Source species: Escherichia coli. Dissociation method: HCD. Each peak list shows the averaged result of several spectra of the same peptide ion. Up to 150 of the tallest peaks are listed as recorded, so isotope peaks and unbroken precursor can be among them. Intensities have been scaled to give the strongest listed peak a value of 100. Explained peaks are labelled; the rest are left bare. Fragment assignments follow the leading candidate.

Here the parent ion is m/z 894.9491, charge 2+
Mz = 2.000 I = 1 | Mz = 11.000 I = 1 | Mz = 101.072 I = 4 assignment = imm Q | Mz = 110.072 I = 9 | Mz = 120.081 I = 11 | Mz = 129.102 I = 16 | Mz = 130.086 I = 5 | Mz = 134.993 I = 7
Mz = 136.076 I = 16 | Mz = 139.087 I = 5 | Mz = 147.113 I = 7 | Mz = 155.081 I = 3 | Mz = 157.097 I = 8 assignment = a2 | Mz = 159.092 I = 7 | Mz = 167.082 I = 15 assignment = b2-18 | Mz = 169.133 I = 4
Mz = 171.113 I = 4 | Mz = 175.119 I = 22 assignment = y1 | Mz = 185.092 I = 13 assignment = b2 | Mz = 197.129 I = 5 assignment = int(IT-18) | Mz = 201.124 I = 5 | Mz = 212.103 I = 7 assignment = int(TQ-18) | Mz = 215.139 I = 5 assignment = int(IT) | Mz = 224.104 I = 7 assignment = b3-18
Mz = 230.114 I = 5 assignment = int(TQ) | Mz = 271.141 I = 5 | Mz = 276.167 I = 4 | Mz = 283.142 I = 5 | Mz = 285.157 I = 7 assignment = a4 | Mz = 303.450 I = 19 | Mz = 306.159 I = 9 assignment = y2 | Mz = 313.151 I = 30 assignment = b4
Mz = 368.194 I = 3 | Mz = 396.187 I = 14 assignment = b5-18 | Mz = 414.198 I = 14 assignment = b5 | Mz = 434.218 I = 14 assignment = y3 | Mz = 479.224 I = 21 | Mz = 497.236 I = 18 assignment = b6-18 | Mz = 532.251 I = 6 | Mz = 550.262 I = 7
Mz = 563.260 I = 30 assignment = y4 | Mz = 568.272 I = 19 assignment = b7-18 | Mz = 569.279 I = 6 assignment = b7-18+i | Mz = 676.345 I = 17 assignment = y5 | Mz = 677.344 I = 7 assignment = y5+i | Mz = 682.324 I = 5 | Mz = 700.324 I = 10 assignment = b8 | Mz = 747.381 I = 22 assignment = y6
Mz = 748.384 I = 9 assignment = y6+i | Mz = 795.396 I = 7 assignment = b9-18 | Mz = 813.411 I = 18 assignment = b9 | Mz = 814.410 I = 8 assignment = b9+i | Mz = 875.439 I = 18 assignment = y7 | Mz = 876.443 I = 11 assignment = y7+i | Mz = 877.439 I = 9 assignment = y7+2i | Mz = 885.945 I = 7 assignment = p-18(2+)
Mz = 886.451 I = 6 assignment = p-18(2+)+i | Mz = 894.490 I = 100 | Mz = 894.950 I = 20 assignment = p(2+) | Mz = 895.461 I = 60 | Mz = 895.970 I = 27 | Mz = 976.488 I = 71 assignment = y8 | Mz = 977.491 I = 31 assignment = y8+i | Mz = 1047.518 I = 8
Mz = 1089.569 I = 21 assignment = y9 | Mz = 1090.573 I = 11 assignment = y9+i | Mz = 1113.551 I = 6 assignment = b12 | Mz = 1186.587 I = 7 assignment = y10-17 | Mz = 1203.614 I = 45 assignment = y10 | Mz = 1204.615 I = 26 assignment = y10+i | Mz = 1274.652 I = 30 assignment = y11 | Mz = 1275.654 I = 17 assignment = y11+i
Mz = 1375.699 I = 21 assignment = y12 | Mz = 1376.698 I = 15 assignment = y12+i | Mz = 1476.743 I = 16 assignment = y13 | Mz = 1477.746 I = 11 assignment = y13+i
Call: (+42.01)-AAGATTANITQAIEQMR (99%)
PTMs: acetylation on the N-terminus | Formula: C73H125N23O27S | Matched intensity: 67% | Backbone bonds with an ion: 14 of 16 | Source protein: Chaperone protein ClpB (clpB, P63284) | Taxon: Escherichia coli | Order not fixed by the main ion series: A1-A2, G3-A4